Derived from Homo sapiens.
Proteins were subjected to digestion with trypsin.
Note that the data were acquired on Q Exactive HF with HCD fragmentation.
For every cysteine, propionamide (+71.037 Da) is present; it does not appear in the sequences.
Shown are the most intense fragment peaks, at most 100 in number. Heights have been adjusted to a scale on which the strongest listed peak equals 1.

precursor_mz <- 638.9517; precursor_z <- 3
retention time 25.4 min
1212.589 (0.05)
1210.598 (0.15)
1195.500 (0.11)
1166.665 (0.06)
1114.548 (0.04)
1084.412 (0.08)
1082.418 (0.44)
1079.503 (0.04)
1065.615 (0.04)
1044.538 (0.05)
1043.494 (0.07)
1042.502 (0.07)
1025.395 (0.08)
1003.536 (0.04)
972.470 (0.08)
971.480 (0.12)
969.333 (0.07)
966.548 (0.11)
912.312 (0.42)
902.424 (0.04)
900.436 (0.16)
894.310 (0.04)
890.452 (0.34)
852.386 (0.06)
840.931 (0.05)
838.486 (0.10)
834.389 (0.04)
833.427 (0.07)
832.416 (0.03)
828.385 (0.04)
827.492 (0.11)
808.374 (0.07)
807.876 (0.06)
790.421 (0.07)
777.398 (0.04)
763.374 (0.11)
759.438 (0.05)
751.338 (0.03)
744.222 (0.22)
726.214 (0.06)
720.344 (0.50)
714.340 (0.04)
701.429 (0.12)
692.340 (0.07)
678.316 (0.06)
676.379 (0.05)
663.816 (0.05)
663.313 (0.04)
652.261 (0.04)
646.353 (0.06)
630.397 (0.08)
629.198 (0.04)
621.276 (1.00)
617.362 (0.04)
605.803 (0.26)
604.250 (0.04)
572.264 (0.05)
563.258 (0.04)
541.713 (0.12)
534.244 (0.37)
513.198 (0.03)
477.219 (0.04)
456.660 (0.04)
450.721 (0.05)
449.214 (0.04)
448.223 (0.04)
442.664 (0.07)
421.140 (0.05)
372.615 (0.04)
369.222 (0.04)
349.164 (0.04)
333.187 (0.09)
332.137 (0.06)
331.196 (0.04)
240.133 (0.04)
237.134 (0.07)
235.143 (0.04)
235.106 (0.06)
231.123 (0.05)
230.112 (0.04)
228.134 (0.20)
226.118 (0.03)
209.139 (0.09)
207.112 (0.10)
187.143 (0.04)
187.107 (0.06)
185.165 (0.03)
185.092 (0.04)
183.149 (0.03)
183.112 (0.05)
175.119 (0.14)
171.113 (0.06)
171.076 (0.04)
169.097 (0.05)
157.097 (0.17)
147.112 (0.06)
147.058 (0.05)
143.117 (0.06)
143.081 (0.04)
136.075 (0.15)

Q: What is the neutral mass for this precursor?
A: First m/z − 1.00728, then × 3: 1913.833 Da.

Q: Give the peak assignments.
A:
175.119	y1
349.164	y2
477.219	y3
534.244	y4
621.276	y5
720.344	y6
833.427	y7
890.452	y8
1003.536	y9
629.198	b5
744.222	b6
372.615	b6^2
421.140	b7^2
912.312	b8
456.660	b8^2
1025.395	b9
513.198	b9^2
1082.418	b10
541.713	b10^2
1195.500	b11
332.137	y2-17
604.250	y5-17
692.340	y13-18^2
726.214	b6-18
894.310	b8-18
147.058	a1
143.117	LG-28 internal
169.097	PA internal
171.113	LG internal
187.107	VS internal

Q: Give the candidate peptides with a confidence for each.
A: CDSHDDPALGLVSGQCR
Estimated confidence: 0.99

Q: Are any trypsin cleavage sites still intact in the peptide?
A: Missed cleavages: none.

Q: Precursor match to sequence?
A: Expected m/z 638.9526; deviation -1.4 ppm.

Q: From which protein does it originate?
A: Laminin subunit beta-2 (LAMB2, P55268), residues 423 to 439.